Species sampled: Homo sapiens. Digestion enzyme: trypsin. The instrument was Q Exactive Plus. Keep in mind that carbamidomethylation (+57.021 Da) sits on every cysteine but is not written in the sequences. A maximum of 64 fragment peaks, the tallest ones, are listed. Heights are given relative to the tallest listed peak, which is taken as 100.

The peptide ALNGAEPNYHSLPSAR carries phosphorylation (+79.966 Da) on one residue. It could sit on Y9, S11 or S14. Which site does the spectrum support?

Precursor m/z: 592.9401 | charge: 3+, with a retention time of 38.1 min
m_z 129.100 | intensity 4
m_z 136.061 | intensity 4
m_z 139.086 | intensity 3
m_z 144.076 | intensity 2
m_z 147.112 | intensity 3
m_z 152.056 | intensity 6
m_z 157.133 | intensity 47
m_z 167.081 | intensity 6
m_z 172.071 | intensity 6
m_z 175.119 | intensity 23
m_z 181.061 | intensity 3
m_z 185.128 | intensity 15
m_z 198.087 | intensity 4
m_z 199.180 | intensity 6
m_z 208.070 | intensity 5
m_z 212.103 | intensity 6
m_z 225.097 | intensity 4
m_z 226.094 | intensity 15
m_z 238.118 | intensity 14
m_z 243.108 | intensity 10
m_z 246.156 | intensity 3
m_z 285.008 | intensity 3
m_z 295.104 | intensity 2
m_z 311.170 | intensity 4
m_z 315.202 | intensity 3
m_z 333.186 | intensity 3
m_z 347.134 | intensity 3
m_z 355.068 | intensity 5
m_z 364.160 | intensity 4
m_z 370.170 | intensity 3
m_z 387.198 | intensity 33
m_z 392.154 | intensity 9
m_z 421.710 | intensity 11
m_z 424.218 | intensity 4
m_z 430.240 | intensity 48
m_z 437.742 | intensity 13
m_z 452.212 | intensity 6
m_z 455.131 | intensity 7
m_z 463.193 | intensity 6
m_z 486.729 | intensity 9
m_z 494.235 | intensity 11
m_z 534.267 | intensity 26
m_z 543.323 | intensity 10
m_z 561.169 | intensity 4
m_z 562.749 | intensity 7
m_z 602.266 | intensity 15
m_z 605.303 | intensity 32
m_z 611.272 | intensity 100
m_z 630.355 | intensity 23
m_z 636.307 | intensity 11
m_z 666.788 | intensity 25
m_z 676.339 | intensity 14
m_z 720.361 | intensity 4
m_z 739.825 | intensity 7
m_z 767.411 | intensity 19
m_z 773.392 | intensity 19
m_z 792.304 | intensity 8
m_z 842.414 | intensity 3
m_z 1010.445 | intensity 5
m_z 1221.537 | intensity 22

Y9 bears the modification, and the peptide is ALNGAEPNY(ph)HSLPSAR. Placement on Y9 fits y6 at 630.355 and y7 at 767.411; placement on S11 does not. Take y4 at 430.240, y6 at 630.355 and y7 at 767.411: this evidence fits Y9 and not S14.

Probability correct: 99%
Assignments:
144.076,int(NG-CO)
157.133,a2
172.071,int(NG)
175.119,y1
185.128,b2
212.103,int(PN)
225.097,int(HS)
243.108,int(NGA)
246.156,y2
333.186,y3
430.240,y4
455.131,int(PNY(ph))
543.323,y5
562.749,y9²⁺
602.266,y10-H2O²⁺
611.272,y10²⁺
630.355,y6
666.788,y11-H2O²⁺
739.825,y13²⁺
767.411,y7
792.304,int(PNY(ph)HSL)
1010.445,y8
1221.537,y10